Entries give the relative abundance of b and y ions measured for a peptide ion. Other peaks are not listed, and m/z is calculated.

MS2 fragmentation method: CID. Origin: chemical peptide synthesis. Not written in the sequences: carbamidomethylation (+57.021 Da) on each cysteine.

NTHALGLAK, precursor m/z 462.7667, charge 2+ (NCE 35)
[
147.113  2 y1
216.098  6 b2
218.150  3 y2
251.173  1 y5^2
269.143  1 b5^2
331.234  1 y3
353.157  5 b3
354.195  1 b7^2
355.221  100 y7^2
388.255  16 y4
405.745  19 y8^2
424.194  7 b4
501.340  8 y5
537.278  4 b5
572.377  24 y6
594.299  1 b6
707.383  5 b7
709.436  31 y7
778.421  9 b8
810.483  1 y8
]

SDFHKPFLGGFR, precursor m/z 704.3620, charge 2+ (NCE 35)
[
203.066  1 b2
322.187  1 y2
350.135  1 b3
379.209  1 y3
397.221  1 y7^2
430.208  1 b7^2
436.230  3 y4
461.269  2 y8^2
486.751  1 b8^2
487.194  17 b4
515.261  1 b9^2
529.798  6 y9^2
543.772  1 b10^2
549.314  2 y5
603.333  45 y10^2
615.289  28 b5
617.306  1 b11^2
660.846  1 y11^2
696.383  3 y6
712.341  1 b6
793.436  100 y7
859.410  1 b7
921.531  22 y8
972.494  2 b8
1029.515  1 b9
1058.589  1 y9
1086.537  1 b10
1205.658  1 y10
1233.605  1 b11
]

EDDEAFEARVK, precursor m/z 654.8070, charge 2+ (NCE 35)
[
245.077  14 b2
246.181  6 y2
301.685  1 y5^2
360.104  6 b3
375.219  4 y6^2
402.282  15 y3
410.737  14 y7^2
473.319  57 y4
475.259  46 y8^2
489.146  5 b4
532.220  3 b9^2
532.772  100 y9^2
560.183  7 b5
581.754  3 b10^2
590.286  27 y10^2
602.362  57 y5
707.252  5 b6
749.430  82 y6
820.468  56 y7
836.294  5 b7
907.332  2 b8
949.510  11 y8
1063.433  11 b9
1064.537  11 y9
1162.501  16 b10
1179.564  1 y10
]

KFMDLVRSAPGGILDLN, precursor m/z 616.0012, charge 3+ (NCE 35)
[
204.109  1 b3^2
246.145  3 y2
276.171  1 b2
318.165  1 b5^2
361.172  3 y3
367.699  1 b6^2
407.211  1 b3
445.749  2 b7^2
474.256  6 y4
489.265  1 b8^2
522.238  1 b4
524.784  17 b9^2
556.807  1 y11^2
573.310  2 b10^2
587.340  1 y5
601.821  2 b11^2
606.341  1 y12^2
630.332  3 b12^2
635.322  1 b5
644.361  1 y6
662.883  1 y13^2
686.874  51 b13^2
701.383  1 y7
734.391  1 b6
743.416  36 b14^2
798.436  7 y8
800.929  91 b15^2
857.471  100 b16^2
859.451  4 y16^2
869.473  1 y9
890.492  1 b7
956.505  1 y10
977.524  1 b8
1048.561  1 b9
1112.606  1 y11
1145.614  1 b10
1259.656  1 b12
]

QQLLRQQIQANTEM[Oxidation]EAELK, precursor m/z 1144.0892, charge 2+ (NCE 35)
[
370.208  5 b3
389.239  3 y3
460.277  10 y4
483.293  9 b4
540.747  7 y9^2
568.830  5 b9^2
576.266  3 y10^2
589.319  12 y5
604.349  1 b10^2
639.394  14 b5
640.295  8 y11^2
661.370  9 b11^2
736.355  36 y6
767.452  18 b6
776.416  11 b13^2
865.397  7 y7
895.511  32 b7
914.455  5 b15^2
949.973  4 b16^2
959.489  7 y16^2
966.445  21 y8
1008.595  61 b8
1014.494  24 b17^2
1071.036  44 b18^2
1080.488  100 y9
1136.653  23 b9
1151.525  6 y10
1207.691  30 b10
1279.583  27 y11
1321.734  32 b11
1392.667  14 y12
1422.781  5 b12
1551.824  29 b13
1648.785  4 y14
1698.859  2 b14
1804.886  3 y15
1827.902  7 b15
1898.939  4 b16
1917.970  1 y16
]

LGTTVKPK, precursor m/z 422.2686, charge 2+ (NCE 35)
[
147.113  3 y1
171.113  20 b2
244.166  3 y2
272.160  1 b3
286.692  1 y5^2
337.216  4 y6^2
349.216  1 b7^2
372.261  1 y3
373.208  1 b4
471.329  1 y4
572.377  1 y5
600.372  1 b6
673.424  100 y6
697.424  11 b7
730.446  1 y7
]